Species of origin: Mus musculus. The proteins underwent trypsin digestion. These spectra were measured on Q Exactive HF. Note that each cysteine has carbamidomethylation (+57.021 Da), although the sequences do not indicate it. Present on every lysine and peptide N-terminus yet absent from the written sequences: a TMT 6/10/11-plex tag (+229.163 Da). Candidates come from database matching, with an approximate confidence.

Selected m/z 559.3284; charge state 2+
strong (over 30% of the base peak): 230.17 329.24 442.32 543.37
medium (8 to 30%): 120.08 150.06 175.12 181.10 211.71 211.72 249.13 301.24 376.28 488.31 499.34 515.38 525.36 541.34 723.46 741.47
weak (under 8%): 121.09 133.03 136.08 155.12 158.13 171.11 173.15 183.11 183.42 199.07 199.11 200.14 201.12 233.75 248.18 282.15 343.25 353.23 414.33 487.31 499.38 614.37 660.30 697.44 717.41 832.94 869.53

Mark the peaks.
| m/z | ion |
|---|---|
| 150.06 | y1 |
| 171.11 | internal TP-CO |
| 181.10 | internal TP-H2O |
| 199.11 | internal TP |
| 230.17 | whole tag |
| 249.13 | y2 |
| 301.24 | a1 |
| 329.24 | b1 |
| 414.33 | a2 |
| 442.32 | b2 |
| 515.38 | a3 |
| 525.36 | b3-H2O |
| 543.37 | b3 |
| 723.46 | b5-H2O |
| 741.47 | b5 |
| 869.53 | b6 |

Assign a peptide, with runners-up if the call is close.
VLTPTQVM
How sure: 0.99

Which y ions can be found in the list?
y1 and y2.

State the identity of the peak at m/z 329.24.
That's b1 at m/z 329.24, in other words the first residue (V), charge 1+.

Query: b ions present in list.
b1, b2, b3, b5 and b6.